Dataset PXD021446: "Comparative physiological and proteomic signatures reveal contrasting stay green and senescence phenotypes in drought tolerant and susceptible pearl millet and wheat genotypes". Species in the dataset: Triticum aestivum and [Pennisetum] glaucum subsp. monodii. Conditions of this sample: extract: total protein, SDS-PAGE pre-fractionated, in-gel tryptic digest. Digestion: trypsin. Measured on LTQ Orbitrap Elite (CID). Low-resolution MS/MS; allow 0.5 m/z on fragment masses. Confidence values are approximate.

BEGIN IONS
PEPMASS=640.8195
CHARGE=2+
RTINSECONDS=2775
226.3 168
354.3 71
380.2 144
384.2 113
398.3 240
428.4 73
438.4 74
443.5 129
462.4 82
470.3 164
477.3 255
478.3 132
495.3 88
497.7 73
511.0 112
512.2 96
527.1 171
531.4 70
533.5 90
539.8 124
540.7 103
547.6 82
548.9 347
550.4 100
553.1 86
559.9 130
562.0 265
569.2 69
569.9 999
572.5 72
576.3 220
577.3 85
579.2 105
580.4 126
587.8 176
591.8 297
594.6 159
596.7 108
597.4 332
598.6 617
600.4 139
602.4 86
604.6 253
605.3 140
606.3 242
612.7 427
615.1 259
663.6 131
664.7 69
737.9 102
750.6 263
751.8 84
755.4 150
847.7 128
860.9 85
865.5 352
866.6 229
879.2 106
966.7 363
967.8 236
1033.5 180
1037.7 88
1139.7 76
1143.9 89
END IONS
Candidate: GSVATDSSVTQTK
Probability correct: 99%
Alternatives: none
PTMs: none | Formula: C51H89N15O23 | Error: -0.9 ppm | Explained intensity: 30% | Cleavages seen: 10 of 12 | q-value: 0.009
Assigned peaks: 398.3 = b5-H2O+, 477.3 = y4+, 531.4 = b6+, 569.2 = y11++, 576.3 = y5+, 577.3 = y5+ M+1, 600.4 = b7-H2O+, 612.7 = y12++, 663.6 = y6+, 664.7 = y6+ M+1, 750.6 = y7+, 865.5 = y8+, 866.6 = y8+ M+1, 966.7 = y9+, 967.8 = y9+ M+1, 1033.5 = b11+, 1037.7 = y10+